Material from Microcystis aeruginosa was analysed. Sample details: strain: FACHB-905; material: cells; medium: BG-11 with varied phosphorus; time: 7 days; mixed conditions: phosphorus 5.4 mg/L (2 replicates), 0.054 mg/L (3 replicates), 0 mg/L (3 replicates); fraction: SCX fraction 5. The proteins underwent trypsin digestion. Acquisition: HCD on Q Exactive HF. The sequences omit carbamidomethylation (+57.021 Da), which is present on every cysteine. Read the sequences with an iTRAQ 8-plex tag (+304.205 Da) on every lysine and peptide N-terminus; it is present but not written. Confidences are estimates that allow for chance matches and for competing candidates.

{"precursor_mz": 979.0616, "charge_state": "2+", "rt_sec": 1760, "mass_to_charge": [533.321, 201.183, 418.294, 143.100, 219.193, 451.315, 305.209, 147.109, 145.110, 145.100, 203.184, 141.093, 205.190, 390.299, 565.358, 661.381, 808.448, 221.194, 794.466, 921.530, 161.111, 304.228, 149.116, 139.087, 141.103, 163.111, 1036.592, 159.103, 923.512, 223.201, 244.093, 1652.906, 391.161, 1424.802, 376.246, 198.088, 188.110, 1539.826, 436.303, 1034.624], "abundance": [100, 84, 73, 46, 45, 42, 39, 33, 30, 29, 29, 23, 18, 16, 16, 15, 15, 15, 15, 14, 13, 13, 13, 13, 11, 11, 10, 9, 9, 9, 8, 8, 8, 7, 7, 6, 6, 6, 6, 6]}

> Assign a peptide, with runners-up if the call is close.
* IN[Deamidated]QFILETQNK, probability 99%

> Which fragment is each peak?
m/z 533.321: b2
m/z 418.294: b1
m/z 451.315: y1
m/z 305.209: tag ion
m/z 390.299: a1
m/z 565.358: y2
m/z 661.381: b3
m/z 808.448: b4
m/z 794.466: y4
m/z 921.530: b5
m/z 1036.592: y6
m/z 923.512: y5
m/z 391.161: internal N[Deamidated]QF
m/z 1424.802: y9
m/z 1539.826: y10
m/z 1034.624: b6

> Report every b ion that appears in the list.
b1, b2, b3, b4, b5 and b6.